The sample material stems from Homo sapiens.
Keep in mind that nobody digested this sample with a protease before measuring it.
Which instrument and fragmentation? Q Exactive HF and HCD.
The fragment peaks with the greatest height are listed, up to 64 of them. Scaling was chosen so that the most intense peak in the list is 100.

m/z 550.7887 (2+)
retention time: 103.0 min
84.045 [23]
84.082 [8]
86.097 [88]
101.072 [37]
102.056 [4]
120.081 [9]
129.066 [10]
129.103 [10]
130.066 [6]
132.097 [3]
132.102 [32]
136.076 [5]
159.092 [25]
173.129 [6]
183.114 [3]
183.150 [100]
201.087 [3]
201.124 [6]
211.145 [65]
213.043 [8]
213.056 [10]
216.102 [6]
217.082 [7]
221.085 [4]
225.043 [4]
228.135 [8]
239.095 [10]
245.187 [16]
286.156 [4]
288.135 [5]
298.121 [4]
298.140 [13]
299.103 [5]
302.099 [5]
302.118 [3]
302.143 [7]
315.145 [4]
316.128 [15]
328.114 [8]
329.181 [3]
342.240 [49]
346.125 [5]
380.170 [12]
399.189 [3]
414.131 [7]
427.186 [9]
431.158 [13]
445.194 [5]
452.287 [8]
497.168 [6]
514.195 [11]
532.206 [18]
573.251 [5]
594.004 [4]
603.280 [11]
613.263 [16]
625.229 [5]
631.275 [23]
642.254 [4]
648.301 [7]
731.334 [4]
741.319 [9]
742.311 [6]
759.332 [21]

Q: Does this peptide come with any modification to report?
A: Modifications to report: none.

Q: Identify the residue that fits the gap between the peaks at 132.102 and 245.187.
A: Gap 113.085: leucine or isoleucine (L/I), residue mass 113.084.

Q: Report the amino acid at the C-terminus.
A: Leucine or isoleucine, symbol L/I.

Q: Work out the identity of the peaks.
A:
84.045,imm(E-H2O)
86.097,imm(L/I)
101.072,imm(Q)
102.056,imm(E)
132.102,y1
159.092,imm(W)
173.129,int. TV-CO
183.114,int. TV-H2O
183.150,int. PL-CO
201.124,int. TV
211.145,int. PL
217.082,int. DT
228.135,int. VQ
245.187,y2
288.135,a2
298.121,b2-H2O
316.128,b2
328.114,int. EDT-H2O
329.181,int. TVQ
342.240,y3
346.125,int. EDT
431.158,b3
445.194,int. EDTV
452.287,y4-H2O
514.195,b4-H2O
532.206,b4
603.280,a5
613.263,b5-H2O
631.275,b5
731.334,a6
741.319,b6-H2O
742.311,b6-NH3
759.332,b6

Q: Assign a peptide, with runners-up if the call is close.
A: WEDTVQPLL
How sure: secure

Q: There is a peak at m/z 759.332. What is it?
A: At m/z 759.332 the ion is b6, which denotes the first 6 residues (WEDTVQ), charge 1+.

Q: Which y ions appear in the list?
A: y1, y2 and y3.